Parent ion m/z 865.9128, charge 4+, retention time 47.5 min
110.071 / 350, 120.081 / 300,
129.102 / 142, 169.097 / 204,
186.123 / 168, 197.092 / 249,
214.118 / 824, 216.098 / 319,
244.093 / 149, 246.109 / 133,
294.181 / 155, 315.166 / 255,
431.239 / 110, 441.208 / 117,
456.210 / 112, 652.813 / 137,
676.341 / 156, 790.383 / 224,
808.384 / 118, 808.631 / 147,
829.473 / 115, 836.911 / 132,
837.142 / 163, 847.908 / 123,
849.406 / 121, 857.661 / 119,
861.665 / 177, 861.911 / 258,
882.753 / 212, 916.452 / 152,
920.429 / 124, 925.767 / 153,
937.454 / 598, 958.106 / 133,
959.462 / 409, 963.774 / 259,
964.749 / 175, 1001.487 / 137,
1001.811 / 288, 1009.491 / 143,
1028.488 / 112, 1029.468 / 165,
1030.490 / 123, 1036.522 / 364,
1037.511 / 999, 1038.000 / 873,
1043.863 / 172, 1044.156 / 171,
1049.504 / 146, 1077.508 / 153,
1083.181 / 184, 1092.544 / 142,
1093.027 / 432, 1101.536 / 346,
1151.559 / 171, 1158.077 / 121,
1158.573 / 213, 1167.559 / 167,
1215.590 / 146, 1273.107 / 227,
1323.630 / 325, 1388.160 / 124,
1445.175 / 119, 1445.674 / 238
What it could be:
1. VNTGSLNETDDIQGVSHFLEHMVFNGSTHFK [confident, 99%]
Error: +1.9 ppm; Organism: Akkermansia muciniphila; Observed mass: 3459.622 Da; Order not shown by the fragments: V1-N2, G14-V15, S16-E20, G26-T28, F30-K31
Peak labels:
110.071 / 350 [immonium H], 120.081 / 300 [immonium F],
129.102 / 142 [y1-H2O], 169.097 / 204 [none],
186.123 / 168 [a2], 197.092 / 249 [b2-NH3],
214.118 / 824 [b2], 216.098 / 319 [internal-NT],
244.093 / 149 [internal-NE], 246.109 / 133 [internal-TGS],
294.181 / 155 [y2], 315.166 / 255 [b3],
431.239 / 110 [y3], 441.208 / 117 [b5-H2O],
456.210 / 112 [none], 652.813 / 137 [y11++],
676.341 / 156 [y6], 790.383 / 224 [y7],
808.384 / 118 [none], 808.631 / 147 [none],
829.473 / 115 [none], 836.911 / 132 [none],
837.142 / 163 [none], 847.908 / 123 [none],
849.406 / 121 [none], 857.661 / 119 [none],
861.665 / 177 [precursor-NH3++++], 861.911 / 258 [precursor-NH3++++ isotope],
882.753 / 212 [y23+++], 916.452 / 152 [b9],
920.429 / 124 [y8-NH3], 925.767 / 153 [y24+++],
937.454 / 598 [y8], 958.106 / 133 [none],
959.462 / 409 [y16++], 963.774 / 259 [y25+++],
964.749 / 175 [none], 1001.487 / 137 [y26+++],
1001.811 / 288 [none], 1009.491 / 143 [none],
1028.488 / 112 [y18-H2O++], 1029.468 / 165 [none],
1030.490 / 123 [y27+++], 1036.522 / 364 [y9],
1037.511 / 999 [y18++], 1038.000 / 873 [none],
1043.863 / 172 [none], 1044.156 / 171 [none],
1049.504 / 146 [y28+++], 1077.508 / 153 [none],
1083.181 / 184 [y29+++], 1092.544 / 142 [y19-H2O++],
1093.027 / 432 [y19-NH3++], 1101.536 / 346 [y19++],
1151.559 / 171 [none], 1158.077 / 121 [y20++],
1158.573 / 213 [y20++ isotope], 1167.559 / 167 [y10],
1215.590 / 146 [y21++], 1273.107 / 227 [y22++],
1323.630 / 325 [y23++], 1388.160 / 124 [y24++],
1445.175 / 119 [y25++], 1445.674 / 238 [y25++ isotope]

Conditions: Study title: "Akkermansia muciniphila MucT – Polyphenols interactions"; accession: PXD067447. Sample from Akkermansia muciniphila ATCC BAA-835. enzyme=trypsin. Tandem mass spectra were obtained on Orbitrap Exploris 480 by means of HCD fragmentation.